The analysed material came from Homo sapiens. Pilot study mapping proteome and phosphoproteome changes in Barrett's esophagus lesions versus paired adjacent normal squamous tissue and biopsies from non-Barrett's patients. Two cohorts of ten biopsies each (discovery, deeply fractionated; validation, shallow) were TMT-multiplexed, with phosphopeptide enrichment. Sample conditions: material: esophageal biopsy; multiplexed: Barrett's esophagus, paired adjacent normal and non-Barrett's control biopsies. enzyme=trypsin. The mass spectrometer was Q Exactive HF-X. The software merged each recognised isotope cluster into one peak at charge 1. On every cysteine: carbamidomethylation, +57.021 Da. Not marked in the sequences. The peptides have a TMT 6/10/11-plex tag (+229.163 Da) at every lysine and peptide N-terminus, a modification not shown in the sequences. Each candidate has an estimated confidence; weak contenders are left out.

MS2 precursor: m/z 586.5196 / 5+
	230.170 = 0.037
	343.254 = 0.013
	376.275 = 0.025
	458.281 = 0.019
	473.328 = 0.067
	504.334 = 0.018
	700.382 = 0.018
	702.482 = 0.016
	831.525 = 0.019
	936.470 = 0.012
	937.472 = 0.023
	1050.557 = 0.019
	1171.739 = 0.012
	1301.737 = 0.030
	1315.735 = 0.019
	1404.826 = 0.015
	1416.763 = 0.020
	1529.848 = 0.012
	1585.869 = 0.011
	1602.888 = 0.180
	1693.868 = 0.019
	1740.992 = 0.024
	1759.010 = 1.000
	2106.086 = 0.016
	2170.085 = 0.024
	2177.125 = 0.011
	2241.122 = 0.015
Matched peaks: 376.28 (y1 +K) | 504.33 (y2 +Q) | 343.25 (b1 +I) | 2170.09 (b14) | 2241.12 (b15 +A) | 2106.09 (b14-CH4SO) | 2177.13 (b15-CH4SO) | 230.17 (whole tag)
Proposed sequence: IYDTQKEM(+15.99)DREASQAALQK
ID confidence: 90%
Modifications: oxidation on M8
Molecular formula: C117[13C]12H213N30[15N]3O41S
Calculated monoisotopic mass: 2927.5631 Da
Precursor mass error: -0.5 ppm
Intensity explained: 9%
Cleavages seen: 5 of 18
Protein: Cocaine esterase (CES2, O00748)
Taxon: Homo sapiens
Measured neutral mass: 2927.562 Da